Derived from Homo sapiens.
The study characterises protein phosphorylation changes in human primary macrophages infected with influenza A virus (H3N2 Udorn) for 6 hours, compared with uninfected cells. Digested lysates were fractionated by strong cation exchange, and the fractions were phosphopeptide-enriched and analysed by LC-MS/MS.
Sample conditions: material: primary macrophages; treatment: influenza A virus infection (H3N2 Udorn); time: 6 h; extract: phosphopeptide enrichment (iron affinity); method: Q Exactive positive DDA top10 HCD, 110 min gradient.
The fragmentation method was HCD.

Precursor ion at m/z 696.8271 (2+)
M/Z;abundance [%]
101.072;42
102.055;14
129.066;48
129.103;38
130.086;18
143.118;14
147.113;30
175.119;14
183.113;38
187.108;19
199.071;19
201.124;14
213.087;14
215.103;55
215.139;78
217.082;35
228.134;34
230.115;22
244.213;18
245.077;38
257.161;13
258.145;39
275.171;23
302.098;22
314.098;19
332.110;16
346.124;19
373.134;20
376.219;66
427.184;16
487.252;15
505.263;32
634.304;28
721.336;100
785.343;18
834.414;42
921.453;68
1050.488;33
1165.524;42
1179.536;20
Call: GAVDESLSEETQK (0.99)
Modified residues: none
Formula: C56H93N15O26
Bond coverage: 11 of 12
Protein match: ERO1-like protein alpha (ERO1A, Q96HE7)
Species: Homo sapiens
Measured neutral mass: 1391.640 Da
Matched peaks: a2 at 101.072, Imm-E at 102.055, b2 at 129.066, y1-H2O at 129.103, y1-NH3 at 130.086, y1 at 147.113, int. SL-H2O at 183.113, int. VD-CO at 187.108, int. ES-H2O at 199.071, int. SL at 201.124, int. VD at 215.103, int. ES at 217.082, b3 at 228.134, int. TQ at 230.115, int. DE at 245.077, y2-H2O at 257.161, y2-NH3 at 258.145, y2 at 275.171, int. DES-H2O at 314.098, int. DES at 332.110, int. SEE at 346.124, y3 at 376.219, y4-H2O at 487.252, y4 at 505.263, y5 at 634.304, y6 at 721.336, y7 at 834.414, y8 at 921.453, y9 at 1050.488, y10 at 1165.524